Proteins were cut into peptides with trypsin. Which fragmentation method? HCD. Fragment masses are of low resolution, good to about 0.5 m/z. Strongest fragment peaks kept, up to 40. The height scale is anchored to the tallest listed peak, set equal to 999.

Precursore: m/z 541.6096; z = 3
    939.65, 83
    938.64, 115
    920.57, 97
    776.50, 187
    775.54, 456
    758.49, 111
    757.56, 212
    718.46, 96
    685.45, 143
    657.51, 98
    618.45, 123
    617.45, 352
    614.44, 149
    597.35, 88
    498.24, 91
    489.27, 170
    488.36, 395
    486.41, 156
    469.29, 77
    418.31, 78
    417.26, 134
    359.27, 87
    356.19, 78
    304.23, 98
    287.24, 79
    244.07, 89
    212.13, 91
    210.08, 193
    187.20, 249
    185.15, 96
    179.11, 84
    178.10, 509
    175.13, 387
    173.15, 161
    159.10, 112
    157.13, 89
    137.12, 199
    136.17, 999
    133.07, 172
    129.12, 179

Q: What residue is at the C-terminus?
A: Arginine [R].

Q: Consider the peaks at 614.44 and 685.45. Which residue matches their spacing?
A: Difference 71.01, in line with alanine (A) (residue mass 71.04).

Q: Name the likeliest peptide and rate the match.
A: KVGSNAGAYGTEALER
Probability: 99%

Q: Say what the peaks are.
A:
- immonium Y, 136.17
- y1, 175.13
- y2-17, 287.24
- y2, 304.23
- y3, 417.26
- b5-17, 469.29
- b5, 486.41
- y4, 488.36
- y4 isotope, 489.27
- b7-17, 597.35
- b7, 614.44
- y5, 617.45
- y5 isotope, 618.45
- b8, 685.45
- y6, 718.46
- y7-18, 757.56
- y7, 775.54
- y7 isotope, 776.50
- y8-18, 920.57
- y8, 938.64
- y8 isotope, 939.65